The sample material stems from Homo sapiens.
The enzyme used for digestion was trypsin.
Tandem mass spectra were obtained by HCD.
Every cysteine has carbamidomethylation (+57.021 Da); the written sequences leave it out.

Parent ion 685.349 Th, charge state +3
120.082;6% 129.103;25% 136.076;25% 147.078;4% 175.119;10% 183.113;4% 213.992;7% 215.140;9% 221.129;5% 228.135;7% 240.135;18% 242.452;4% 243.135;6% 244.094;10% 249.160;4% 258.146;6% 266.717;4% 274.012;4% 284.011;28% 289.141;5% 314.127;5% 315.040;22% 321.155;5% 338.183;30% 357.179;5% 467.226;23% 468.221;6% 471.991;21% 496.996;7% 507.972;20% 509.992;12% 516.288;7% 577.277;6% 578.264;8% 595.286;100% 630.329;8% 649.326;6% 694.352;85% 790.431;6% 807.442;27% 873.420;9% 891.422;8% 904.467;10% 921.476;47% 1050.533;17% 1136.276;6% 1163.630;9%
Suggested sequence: EKYINN(+0.98)QLENLVQEYR (40%); EKYIN(+0.98)NQLENLVQEYR (35%); EKYINNQ(+0.98)LENLVQEYR (25%)
Too few site-determining ions to place the modification firmly.
Species: Homo sapiens
Measured neutral mass: 2053.025 Da
Annotation for the first candidate:
| m/z | ion |
|---|---|
| 136.08 | immonium Y |
| 175.12 | y1 |
| 215.14 | internal LE-CO |
| 228.14 | internal IN |
| 240.14 | b2-H2O |
| 243.14 | internal LE |
| 244.09 | internal N(+0.98)Q |
| 258.15 | b2 |
| 289.14 | y4-H2O²⁺ |
| 321.16 | y2-NH3 |
| 338.18 | y2 |
| 357.18 | internal N(+0.98)QL |
| 467.23 | y3 |
| 516.29 | b4-H2O |
| 577.28 | y4-H2O |
| 578.26 | y4-NH3 |
| 595.29 | y4 |
| 630.33 | b5-H2O |
| 694.35 | y5 |
| 807.44 | y6 |
| 873.42 | b7-H2O |
| 891.42 | b7 |
| 904.47 | y7-NH3 |
| 921.48 | y7 |
| 1050.53 | y8 |